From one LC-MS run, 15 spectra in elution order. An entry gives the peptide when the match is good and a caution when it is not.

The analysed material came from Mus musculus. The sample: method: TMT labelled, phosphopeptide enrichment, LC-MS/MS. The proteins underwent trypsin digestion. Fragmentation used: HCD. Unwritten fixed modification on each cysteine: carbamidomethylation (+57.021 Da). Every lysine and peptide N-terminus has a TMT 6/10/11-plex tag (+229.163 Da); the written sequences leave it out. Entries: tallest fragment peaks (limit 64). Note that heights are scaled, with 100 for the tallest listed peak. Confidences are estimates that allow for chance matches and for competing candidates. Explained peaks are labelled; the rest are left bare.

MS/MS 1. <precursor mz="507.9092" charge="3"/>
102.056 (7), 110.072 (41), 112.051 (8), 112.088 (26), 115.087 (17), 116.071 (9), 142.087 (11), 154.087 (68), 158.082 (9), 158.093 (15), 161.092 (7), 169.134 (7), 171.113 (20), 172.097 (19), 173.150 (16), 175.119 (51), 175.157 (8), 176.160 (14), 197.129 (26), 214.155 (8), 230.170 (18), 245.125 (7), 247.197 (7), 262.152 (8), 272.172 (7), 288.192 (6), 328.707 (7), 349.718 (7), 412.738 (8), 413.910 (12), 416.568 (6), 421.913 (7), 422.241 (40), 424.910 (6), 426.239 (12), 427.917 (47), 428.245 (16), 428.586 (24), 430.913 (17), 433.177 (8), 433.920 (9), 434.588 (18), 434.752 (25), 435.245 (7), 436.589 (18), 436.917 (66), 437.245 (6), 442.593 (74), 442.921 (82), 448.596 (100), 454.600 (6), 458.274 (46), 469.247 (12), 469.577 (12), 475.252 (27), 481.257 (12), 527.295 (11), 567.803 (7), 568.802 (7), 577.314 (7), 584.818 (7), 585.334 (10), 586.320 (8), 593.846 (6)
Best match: no confident match

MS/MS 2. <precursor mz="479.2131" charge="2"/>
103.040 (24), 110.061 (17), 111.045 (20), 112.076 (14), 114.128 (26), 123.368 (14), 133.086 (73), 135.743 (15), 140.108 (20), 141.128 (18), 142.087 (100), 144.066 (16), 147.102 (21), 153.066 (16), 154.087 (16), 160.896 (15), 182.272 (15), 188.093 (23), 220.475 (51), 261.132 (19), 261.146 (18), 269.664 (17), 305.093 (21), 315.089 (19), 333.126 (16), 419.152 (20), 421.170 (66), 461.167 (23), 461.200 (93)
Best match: no reliable match

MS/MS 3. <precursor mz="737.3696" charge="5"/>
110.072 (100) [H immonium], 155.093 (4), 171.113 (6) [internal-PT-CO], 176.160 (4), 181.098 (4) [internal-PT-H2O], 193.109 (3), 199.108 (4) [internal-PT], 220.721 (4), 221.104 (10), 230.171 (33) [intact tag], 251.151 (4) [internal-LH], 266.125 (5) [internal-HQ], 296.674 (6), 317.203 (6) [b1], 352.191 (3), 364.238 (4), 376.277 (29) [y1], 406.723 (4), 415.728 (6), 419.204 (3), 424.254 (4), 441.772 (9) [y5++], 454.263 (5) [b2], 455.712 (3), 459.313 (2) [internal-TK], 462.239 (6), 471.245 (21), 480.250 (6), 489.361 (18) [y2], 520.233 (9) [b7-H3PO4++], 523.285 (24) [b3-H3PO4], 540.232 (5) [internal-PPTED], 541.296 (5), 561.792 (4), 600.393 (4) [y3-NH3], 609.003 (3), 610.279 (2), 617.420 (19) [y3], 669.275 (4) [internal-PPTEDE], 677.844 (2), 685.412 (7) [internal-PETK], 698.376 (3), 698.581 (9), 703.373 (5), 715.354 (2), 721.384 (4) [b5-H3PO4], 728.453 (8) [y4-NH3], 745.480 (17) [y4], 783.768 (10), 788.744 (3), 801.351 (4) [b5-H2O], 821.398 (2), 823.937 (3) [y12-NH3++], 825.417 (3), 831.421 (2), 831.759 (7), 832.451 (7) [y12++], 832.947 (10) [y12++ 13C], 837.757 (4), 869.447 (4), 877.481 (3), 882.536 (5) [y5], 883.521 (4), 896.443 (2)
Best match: SHS[+79.9663]PTHT[+79.9663]PTPETKPPTEDELHQQIK (unlikely); or SHSPT[+79.9663]HT[+79.9663]PTPETKPPTEDELHQQIK (unlikely); or SHSPTHT[+79.9663]PT[+79.9663]PETKPPTEDELHQQIK (unlikely); or SHS[+79.9663]PTHTPT[+79.9663]PETKPPTEDELHQQIK (unlikely)
Positional isomers that this scan does not fully resolve.

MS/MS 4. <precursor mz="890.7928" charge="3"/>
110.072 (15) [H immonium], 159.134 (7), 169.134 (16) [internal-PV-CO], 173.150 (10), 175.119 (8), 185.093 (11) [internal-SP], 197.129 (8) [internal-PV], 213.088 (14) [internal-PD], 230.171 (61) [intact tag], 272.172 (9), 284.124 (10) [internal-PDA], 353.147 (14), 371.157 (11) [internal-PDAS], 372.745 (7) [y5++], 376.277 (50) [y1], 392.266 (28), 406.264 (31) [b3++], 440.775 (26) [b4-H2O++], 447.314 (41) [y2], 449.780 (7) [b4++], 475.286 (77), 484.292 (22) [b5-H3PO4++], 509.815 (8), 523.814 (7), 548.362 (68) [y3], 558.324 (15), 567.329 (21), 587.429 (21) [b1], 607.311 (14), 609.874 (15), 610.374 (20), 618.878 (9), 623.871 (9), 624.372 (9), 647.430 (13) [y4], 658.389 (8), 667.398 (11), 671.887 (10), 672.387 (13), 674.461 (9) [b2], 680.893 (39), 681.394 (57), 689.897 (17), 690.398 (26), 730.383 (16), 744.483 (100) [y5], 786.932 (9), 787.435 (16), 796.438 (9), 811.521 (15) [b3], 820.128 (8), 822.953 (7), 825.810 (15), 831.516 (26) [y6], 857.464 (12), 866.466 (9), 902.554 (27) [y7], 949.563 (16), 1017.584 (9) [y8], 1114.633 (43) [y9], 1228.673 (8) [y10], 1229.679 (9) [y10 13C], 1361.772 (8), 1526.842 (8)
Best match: KSHSS[+79.9663]PS[+79.9663]LNPDASPVTAK (likely); or KSHS[+79.9663]SPS[+79.9663]LNPDASPVTAK (unlikely)
Positional isomers that this scan does not fully resolve.
From protein: PH and SEC7 domain-containing protein 3 (Psd3, Q2PFD7)

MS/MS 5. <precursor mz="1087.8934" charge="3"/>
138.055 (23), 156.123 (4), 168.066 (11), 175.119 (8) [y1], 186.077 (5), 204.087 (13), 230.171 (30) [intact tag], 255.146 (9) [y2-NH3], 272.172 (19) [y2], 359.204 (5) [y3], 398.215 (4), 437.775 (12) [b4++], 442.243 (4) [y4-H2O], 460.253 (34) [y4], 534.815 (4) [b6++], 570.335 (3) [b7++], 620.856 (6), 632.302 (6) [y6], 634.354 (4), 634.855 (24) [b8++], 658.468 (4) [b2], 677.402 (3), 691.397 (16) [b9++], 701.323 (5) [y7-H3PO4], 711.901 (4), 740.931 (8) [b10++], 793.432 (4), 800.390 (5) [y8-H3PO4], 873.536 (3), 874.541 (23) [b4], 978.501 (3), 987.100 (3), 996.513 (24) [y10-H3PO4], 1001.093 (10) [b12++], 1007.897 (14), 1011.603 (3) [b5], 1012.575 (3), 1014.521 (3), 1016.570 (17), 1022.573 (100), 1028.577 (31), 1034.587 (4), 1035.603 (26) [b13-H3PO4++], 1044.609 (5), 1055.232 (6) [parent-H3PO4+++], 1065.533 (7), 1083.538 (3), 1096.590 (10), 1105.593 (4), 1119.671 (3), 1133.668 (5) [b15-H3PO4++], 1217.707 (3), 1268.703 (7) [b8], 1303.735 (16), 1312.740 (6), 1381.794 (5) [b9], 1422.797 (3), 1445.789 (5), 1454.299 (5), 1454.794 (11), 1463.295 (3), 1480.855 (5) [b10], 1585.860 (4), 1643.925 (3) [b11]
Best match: AKTDHGAEIVYKS[+79.9663]PVVS[+79.9663]GDTSPR (confident)
Calculated mass: 3260.6452 Da; Error: +4.0 ppm; Intensity explained: 47%; Cleavages seen: 15 of 22; From protein: Microtubule-associated protein tau (Mapt, P10637)

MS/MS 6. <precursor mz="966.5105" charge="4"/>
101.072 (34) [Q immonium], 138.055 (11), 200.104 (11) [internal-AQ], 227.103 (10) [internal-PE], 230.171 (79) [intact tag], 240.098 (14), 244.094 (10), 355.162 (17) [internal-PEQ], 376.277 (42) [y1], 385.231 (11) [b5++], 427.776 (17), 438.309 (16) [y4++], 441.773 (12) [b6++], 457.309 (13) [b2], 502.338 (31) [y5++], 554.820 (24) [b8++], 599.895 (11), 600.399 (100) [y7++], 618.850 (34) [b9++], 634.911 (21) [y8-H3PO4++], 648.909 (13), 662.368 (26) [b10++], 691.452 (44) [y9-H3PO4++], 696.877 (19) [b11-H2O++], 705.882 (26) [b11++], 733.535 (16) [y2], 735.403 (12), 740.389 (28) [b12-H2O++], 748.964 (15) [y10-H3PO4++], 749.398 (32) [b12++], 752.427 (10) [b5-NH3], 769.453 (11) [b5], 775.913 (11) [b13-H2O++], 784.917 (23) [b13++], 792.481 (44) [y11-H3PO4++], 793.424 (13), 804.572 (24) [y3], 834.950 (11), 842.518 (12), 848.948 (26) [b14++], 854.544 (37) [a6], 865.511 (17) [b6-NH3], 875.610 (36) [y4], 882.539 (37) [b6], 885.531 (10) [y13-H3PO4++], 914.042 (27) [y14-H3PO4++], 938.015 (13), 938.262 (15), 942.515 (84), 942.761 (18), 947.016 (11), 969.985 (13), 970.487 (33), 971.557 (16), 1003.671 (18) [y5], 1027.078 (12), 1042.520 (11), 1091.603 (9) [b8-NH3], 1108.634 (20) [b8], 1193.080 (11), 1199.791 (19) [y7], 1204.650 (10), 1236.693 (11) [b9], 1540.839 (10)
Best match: ARPSQLPEQSSSAQQNGSVSDIS[+79.9663]PVQAAKK (confident)
Calculated mass: 3862.0194 Da; Error: -1.7 ppm; Intensity explained: 73%; Cleavages seen: 16 of 29; From protein: Kinesin-like protein KIF2A (Kif2a, P28740)

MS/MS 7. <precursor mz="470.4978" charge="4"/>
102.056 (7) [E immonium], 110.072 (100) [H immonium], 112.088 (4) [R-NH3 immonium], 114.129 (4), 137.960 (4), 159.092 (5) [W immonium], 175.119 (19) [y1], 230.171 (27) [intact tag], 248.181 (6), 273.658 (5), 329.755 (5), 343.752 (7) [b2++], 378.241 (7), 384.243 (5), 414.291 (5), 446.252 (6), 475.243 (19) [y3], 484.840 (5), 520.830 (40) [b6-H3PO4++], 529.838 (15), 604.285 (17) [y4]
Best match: VKS[+79.9663]LGDHEWNR (probable)
Calculated mass: 1877.9555 Da; Error: +3.5 ppm; Intensity explained: 78%; Cleavages seen: 4 of 10; From protein: Liprin-alpha-2 (Ppfia2, Q8BSS9)

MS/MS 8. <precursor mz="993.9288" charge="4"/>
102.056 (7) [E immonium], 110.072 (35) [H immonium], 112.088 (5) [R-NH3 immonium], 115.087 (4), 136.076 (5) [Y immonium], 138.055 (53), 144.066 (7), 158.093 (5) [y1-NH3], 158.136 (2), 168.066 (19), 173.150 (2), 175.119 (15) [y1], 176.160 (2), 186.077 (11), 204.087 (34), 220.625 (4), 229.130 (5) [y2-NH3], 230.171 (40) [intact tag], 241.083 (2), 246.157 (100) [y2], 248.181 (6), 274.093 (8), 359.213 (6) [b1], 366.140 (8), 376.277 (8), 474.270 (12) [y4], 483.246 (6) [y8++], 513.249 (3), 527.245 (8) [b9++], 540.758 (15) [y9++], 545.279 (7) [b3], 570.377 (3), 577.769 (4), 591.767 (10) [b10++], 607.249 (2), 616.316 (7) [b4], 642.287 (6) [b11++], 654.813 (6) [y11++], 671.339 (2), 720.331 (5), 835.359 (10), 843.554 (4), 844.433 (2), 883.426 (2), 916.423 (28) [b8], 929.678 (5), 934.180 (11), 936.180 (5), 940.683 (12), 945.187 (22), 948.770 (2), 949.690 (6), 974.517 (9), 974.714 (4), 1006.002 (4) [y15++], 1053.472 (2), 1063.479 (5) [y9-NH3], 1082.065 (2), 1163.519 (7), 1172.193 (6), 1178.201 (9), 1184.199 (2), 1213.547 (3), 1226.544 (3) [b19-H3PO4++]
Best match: EGEAAGGDHETES[+79.9663]TS[+79.9663]DKETDIDDRYGDLDAR (unlikely); or EGEAAGGDHETES[+79.9663]T[+79.9663]SDKETDIDDRYGDLDAR (unlikely); or EGEAAGGDHETEST[+79.9663]S[+79.9663]DKETDIDDRYGDLDAR (unlikely); or EGEAAGGDHET[+79.9663]ESTS[+79.9663]DKETDIDDRYGDLDAR (unlikely)
Positional isomers that this scan does not fully resolve.

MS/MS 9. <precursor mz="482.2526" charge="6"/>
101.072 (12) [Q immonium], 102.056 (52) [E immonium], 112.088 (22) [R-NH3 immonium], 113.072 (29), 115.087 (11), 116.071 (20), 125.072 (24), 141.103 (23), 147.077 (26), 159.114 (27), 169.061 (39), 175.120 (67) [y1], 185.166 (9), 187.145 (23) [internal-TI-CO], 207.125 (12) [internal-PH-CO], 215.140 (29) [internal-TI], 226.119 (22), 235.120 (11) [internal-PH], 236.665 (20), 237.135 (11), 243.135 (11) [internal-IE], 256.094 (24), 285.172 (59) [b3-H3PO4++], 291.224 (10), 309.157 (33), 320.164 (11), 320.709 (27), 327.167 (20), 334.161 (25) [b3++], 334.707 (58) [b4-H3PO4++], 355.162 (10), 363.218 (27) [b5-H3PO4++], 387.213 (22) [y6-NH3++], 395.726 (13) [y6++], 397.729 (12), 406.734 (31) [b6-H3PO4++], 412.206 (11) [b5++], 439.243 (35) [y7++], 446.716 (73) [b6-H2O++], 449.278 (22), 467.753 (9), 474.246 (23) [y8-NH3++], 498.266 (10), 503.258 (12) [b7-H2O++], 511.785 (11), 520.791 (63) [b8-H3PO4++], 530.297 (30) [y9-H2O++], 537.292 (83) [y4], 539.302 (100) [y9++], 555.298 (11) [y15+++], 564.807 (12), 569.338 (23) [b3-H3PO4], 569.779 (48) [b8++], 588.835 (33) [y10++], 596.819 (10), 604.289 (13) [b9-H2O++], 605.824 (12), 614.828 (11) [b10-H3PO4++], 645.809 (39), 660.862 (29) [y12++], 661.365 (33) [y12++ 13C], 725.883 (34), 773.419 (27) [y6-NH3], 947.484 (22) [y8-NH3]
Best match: RNS[+79.9663]VGSLDSTIEGSVISSPRPHQR (confident)
Calculated mass: 2887.4504 Da; Error: +7.4 ppm; Intensity explained: 67%; Cleavages seen: 11 of 23; From protein: IQ motif and SEC7 domain-containing protein 2 (Iqsec2, Q5DU25)

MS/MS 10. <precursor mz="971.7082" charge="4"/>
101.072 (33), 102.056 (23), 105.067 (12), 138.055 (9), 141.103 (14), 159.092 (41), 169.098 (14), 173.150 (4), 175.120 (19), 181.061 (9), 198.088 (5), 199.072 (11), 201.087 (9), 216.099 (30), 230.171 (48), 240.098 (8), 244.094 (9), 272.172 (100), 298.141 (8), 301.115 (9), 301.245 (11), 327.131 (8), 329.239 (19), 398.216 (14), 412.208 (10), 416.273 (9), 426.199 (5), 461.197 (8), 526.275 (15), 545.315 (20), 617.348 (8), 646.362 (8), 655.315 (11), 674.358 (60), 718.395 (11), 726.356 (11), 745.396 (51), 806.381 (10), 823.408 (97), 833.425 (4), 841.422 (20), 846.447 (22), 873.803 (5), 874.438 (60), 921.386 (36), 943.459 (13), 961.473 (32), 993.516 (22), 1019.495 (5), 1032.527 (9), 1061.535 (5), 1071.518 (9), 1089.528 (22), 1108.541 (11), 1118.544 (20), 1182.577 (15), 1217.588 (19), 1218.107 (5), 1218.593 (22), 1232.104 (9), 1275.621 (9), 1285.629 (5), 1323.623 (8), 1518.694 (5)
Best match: no confident match

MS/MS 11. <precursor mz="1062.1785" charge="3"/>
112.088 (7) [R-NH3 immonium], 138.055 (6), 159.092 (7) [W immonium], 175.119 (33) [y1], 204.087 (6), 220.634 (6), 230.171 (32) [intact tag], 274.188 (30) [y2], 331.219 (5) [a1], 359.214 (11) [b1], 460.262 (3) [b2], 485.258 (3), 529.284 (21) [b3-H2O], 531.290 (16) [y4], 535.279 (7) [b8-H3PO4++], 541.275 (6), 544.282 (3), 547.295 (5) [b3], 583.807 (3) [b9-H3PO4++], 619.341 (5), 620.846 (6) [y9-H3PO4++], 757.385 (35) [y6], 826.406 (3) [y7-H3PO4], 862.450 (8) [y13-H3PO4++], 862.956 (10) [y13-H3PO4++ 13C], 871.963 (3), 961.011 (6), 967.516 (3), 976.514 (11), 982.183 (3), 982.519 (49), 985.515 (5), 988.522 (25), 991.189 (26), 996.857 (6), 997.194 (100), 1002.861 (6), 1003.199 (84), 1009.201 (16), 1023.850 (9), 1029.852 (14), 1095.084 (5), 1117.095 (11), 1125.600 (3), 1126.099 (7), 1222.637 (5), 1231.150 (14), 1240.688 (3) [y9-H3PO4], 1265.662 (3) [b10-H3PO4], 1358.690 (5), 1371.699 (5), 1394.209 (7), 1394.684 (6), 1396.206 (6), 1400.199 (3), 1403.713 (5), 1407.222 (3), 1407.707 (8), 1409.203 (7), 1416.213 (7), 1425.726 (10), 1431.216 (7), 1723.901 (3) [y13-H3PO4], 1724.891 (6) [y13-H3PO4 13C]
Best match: ETSPT[+79.9663]RGEPVPAWEGKS[+79.9663]PEQEVR (likely); or ETS[+79.9663]PTRGEPVPAWEGKS[+79.9663]PEQEVR (unlikely)
Positional isomers that this scan does not fully resolve.
From protein: Microtubule-associated protein 1A (Map1a, Q9QYR6)

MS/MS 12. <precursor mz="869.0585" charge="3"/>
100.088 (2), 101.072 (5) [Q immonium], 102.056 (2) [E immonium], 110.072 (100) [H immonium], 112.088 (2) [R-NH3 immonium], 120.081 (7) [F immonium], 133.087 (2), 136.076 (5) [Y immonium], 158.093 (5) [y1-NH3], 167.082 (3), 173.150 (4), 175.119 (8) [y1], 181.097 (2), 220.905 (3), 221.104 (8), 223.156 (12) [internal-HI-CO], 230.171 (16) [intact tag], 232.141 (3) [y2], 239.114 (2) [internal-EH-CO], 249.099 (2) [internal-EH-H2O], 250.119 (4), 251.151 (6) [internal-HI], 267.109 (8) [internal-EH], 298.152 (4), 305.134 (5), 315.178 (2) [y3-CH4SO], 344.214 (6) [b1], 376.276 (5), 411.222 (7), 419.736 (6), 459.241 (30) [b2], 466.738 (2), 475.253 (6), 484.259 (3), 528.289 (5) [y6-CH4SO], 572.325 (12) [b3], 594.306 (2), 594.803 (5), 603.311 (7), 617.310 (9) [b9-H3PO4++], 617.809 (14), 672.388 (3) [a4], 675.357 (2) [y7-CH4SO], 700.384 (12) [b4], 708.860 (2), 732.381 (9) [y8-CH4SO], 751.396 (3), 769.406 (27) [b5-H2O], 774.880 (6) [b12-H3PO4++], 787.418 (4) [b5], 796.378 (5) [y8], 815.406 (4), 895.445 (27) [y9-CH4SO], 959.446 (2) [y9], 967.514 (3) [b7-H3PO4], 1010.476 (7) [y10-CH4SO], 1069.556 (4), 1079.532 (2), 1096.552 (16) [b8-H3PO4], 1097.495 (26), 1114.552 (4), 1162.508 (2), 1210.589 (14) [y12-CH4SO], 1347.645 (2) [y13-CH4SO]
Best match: NDLQSPT[+79.9663]EHISDYGFGGVM[+15.9949]GR (possible); or NDLQS[+79.9663]PTEHISDYGFGGVM[+15.9949]GR (unlikely); or NDLQSPTEHIS[+79.9663]DYGFGGVM[+15.9949]GR (unlikely)
Positional isomers that this scan does not fully resolve.
From protein: SLIT-ROBO Rho GTPase-activating protein 3 (Srgap3, Q812A2)

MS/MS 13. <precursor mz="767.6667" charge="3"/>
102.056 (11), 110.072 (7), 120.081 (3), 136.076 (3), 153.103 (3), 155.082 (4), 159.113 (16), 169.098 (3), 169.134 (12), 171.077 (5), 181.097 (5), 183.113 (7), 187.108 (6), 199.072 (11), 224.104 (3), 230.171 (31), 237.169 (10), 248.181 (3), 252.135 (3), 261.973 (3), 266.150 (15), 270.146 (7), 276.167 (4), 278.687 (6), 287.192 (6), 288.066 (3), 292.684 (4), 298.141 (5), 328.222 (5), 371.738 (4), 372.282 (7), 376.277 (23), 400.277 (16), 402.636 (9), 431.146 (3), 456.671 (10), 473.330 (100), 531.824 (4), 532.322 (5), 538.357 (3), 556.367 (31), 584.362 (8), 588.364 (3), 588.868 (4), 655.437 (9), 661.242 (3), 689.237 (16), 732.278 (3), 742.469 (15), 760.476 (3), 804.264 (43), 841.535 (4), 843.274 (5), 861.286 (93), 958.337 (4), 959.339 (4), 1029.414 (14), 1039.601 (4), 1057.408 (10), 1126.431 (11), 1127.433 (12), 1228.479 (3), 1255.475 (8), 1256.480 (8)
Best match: unknown

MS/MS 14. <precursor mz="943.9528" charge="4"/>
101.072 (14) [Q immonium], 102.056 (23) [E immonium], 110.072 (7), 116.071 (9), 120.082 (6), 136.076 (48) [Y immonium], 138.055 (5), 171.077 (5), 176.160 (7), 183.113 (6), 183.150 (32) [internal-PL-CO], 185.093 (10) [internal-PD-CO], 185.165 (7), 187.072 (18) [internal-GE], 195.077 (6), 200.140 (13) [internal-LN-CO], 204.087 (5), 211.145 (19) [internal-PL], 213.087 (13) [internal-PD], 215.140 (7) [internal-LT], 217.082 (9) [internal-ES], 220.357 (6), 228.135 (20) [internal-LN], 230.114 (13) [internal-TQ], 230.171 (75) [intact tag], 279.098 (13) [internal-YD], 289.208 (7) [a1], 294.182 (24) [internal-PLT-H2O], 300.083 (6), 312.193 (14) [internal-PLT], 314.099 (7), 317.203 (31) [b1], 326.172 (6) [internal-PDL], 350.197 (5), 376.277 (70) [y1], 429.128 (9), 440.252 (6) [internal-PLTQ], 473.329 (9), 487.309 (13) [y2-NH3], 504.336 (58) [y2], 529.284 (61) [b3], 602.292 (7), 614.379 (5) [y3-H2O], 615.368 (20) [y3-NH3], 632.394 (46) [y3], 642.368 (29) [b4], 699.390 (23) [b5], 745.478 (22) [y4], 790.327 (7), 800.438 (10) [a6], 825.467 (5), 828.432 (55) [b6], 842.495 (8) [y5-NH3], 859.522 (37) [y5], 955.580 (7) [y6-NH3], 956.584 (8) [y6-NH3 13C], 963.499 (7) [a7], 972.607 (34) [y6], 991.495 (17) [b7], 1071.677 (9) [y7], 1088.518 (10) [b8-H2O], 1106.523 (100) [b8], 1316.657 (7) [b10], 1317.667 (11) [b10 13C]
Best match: SPDLGEYDPLTQADS[+79.9663]DESEDDLVLNLQQK (unlikely); or SPDLGEYDPLTQADSDES[+79.9663]EDDLVLNLQQK (unlikely); or SPDLGEYDPLT[+79.9663]QADSDESEDDLVLNLQQK (unlikely)
Positional isomers that this scan does not fully resolve.
From protein: Protein FAM234B (Fam234b, Q8BYI8)

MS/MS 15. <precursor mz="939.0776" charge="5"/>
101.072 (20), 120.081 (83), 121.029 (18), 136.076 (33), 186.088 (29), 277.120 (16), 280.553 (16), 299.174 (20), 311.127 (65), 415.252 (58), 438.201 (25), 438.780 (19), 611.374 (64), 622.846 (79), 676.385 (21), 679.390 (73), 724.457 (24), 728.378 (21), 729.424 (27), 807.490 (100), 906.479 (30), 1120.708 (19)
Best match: unassigned